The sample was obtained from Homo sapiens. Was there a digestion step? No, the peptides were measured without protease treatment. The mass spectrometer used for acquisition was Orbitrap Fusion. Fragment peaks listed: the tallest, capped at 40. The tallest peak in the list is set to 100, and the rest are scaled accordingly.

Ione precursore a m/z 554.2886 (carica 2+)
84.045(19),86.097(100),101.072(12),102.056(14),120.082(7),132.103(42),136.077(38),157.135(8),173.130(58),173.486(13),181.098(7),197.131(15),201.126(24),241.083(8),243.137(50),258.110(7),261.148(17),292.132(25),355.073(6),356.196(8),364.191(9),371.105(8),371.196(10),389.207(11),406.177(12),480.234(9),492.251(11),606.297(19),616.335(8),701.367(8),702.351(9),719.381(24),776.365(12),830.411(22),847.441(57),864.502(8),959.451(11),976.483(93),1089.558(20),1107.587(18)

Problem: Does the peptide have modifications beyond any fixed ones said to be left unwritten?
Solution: No, there is none to report.

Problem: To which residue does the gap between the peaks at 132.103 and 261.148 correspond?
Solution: Gap 129.045: glutamate (E), residue mass 129.043.

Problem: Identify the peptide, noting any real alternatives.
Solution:
#1 SIYQNLQEL, probability 99%

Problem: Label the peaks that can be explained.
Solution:
mz,ion
84.045,immonium E-H2O
86.097,immonium L/I
101.072,immonium Q
102.056,immonium E
132.103,y1
136.077,immonium Y
173.130,a2
201.126,b2
243.137,y2-H2O
258.110,QE internal
261.148,y2
292.132,YQ internal
356.196,QNL internal
364.191,b3
371.196,y3-H2O
389.207,y3
406.177,YQN internal
492.251,b4
606.297,b5
616.335,y5
701.367,b6-H2O
702.351,b6-NH3
719.381,b6
830.411,b7-NH3
847.441,b7
959.451,b8-NH3
976.483,b8
1107.587,p

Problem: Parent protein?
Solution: Protein FAM161B (FAM161B, Q96MY7), residues 66 to 74.

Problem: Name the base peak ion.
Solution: m/z 86.097 represents immonium L/I, namely the immonium ion of leucine or isoleucine.

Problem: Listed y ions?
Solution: y1, y2, y3 and y5.

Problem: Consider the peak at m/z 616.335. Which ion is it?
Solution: You are looking at y5 at m/z 616.335, which corresponds to the last 5 residues (NLQEL), charge 1+.